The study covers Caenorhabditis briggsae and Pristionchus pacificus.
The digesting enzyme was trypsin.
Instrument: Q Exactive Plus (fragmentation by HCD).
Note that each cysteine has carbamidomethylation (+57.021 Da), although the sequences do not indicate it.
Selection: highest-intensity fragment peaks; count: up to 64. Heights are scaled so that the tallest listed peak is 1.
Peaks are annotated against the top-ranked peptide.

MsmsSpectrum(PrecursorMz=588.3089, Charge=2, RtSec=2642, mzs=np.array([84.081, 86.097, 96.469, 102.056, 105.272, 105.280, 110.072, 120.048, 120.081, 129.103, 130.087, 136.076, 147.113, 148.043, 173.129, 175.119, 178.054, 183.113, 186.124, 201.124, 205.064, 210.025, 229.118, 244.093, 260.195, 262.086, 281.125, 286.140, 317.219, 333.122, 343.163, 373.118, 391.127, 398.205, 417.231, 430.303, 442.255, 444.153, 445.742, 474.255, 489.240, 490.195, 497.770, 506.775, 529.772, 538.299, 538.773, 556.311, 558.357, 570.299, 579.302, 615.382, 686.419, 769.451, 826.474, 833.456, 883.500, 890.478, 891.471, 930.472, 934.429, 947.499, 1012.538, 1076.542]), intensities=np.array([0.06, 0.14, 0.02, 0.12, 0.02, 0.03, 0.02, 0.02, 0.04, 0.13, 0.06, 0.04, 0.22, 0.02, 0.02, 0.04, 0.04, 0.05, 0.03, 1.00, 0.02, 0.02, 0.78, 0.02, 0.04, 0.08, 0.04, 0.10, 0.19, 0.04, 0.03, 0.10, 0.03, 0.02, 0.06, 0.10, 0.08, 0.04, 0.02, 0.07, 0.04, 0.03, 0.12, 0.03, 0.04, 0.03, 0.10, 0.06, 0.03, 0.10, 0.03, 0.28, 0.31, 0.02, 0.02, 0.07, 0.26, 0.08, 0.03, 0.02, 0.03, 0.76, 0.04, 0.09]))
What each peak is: 147.11 is y1 +K; 260.20 is y2 +L; 317.22 is y3 +G; 430.30 is y4 +L; 558.36 is y5 +Q; 615.38 is y6 +G; 686.42 is y7 +A; 833.46 is y8 +M(+15.99); 417.23 is y8^2+; 890.48 is y9 +G; 445.74 is y9^2+; 947.50 is y10 +G; 474.26 is y10^2+; 1076.54 is y11 +E; 538.77 is y11^2+; 229.12 is b2 +VE; 286.14 is b3 +G; 343.16 is b4 +G; 490.20 is b5 +M(+15.99); 129.10 is y1-H2O; 130.09 is y1-NH3; 826.47 is y9-CH4SO; 883.50 is y10-CH4SO; 930.47 is y10-NH3; 442.26 is y10-CH4SO^2+; 1012.54 is y11-CH4SO; 506.78 is y11-CH4SO^2+; 529.77 is y11-H2O^2+; 201.12 is a2; 556.31 is parent-CH4SO^2+; 579.30 is parent-H2O^2+; 205.06 is internal GM(+15.99); 244.09 is internal EGG; 262.09 is internal GGM(+15.99); 333.12 is internal GGM(+15.99)A; 391.13 is internal EGGM(+15.99); 84.08 is imm K-NH3; 86.10 is imm L/I; 102.06 is imm E
Putative IDs:
1. VEGGM(+15.99)AGQLGLK (near certain)
Mods: oxidation on M5
Formula: C49H86N14O17S
Calculated mass: 1174.6016 Da
Mass error: +1.4 ppm
Share of listed intensity explained: 85%
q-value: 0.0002
From protein: Uncharacterized protein (WBGene00104946, A0A8R1YFW3)
Protein positions: 2616-2627
Organism: Pristionchus pacificus
Measured neutral mass: 1174.603 Da
Residues whose order the peaks leave open: none